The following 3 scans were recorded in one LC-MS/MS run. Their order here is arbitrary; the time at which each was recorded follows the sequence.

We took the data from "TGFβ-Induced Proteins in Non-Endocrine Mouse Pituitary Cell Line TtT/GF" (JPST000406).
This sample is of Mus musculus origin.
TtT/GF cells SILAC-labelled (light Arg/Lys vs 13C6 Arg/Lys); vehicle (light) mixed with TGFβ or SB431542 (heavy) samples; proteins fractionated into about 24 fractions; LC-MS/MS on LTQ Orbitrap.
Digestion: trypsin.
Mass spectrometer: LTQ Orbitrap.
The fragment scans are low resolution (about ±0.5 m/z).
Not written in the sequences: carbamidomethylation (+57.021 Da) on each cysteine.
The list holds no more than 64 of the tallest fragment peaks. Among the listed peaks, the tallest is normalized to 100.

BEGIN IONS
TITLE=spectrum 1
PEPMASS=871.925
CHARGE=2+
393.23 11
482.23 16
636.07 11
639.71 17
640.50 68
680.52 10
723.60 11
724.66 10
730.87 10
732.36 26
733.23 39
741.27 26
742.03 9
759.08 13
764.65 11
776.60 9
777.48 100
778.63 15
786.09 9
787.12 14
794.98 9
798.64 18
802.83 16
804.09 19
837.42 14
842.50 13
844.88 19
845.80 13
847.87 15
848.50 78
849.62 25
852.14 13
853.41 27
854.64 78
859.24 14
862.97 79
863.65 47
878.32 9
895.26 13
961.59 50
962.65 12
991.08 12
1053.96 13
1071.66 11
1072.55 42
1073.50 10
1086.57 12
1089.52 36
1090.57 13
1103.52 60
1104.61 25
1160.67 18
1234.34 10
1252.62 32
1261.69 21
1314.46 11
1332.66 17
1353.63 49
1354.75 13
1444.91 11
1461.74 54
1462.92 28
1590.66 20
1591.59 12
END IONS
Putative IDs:
  FNQTYQLAHGTAEEK(+6.02), probability 99%
Labelled peaks:
m/z 393.23: y3-18
m/z 482.23: y4
m/z 640.50: y6
m/z 777.48: y7
m/z 778.63: y7 M+1
m/z 798.64: y14^2
m/z 848.50: y8
m/z 849.62: y8 M+1
m/z 862.97: p-18^2
m/z 961.59: y9
m/z 962.65: y9 M+1
m/z 1071.66: y10-18
m/z 1086.57: b9-17
m/z 1089.52: y10
m/z 1090.57: y10 M+1
m/z 1103.52: b9
m/z 1104.61: b9 M+1
m/z 1160.67: b10
m/z 1252.62: y11
m/z 1261.69: b11
m/z 1332.66: b12
m/z 1353.63: y12
m/z 1354.75: y12 M+1
m/z 1461.74: b13
m/z 1462.92: b13 M+1
m/z 1590.66: b14
m/z 1591.59: b14 M+1
RT (min): 28.2

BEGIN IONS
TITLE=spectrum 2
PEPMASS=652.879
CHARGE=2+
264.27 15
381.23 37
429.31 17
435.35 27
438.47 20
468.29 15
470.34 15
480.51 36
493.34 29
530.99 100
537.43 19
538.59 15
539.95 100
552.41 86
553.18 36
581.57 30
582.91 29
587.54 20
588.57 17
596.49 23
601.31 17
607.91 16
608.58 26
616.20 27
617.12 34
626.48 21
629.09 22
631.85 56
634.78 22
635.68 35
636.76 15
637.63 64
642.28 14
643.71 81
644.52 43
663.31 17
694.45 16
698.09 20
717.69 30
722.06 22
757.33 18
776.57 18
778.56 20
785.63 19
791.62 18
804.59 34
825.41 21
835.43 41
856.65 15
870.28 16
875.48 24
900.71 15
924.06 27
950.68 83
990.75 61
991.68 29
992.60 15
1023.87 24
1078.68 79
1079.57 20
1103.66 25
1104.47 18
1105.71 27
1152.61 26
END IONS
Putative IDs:
  ILQDGGLQVVEK(+6.02), probability 99%
Labelled peaks:
m/z 264.27: y2-18
m/z 381.23: y3
m/z 470.34: b4
m/z 480.51: y4
m/z 539.95: y10^2
m/z 596.49: y11^2
m/z 608.58: y5
m/z 643.71: p-18^2
m/z 778.56: y7
m/z 825.41: b8
m/z 835.43: y8
m/z 950.68: y9
m/z 1078.68: y10
m/z 1079.57: y10 M+1
m/z 1152.61: b11
RT (min): 49.2

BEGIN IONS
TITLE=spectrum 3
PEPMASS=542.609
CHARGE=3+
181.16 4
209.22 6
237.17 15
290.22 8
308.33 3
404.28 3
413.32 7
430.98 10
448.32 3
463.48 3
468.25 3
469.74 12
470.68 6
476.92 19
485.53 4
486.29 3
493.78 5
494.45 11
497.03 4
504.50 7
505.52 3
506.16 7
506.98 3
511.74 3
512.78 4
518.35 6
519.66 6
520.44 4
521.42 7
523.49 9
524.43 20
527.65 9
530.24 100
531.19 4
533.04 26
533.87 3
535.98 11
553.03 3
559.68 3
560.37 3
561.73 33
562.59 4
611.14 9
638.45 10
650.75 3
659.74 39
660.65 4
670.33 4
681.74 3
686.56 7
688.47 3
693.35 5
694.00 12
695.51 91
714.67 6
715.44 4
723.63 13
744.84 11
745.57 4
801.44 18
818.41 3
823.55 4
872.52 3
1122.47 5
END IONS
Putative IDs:
  HVAPVPSHYDVQDR(+6.02), probability 99%
Labelled peaks:
m/z 181.16: y1
m/z 209.22: a2
m/z 237.17: b2
m/z 290.22: b3-18
m/z 308.33: b3
m/z 413.32: b8^2
m/z 469.74: y7^2
m/z 523.49: y4
m/z 561.73: y9^2
m/z 638.45: y5
m/z 659.74: y11^2
m/z 688.47: b7
m/z 695.51: y12^2
m/z 723.63: b13^2
m/z 744.84: y13^2
m/z 801.44: y6
RT (min): 24.8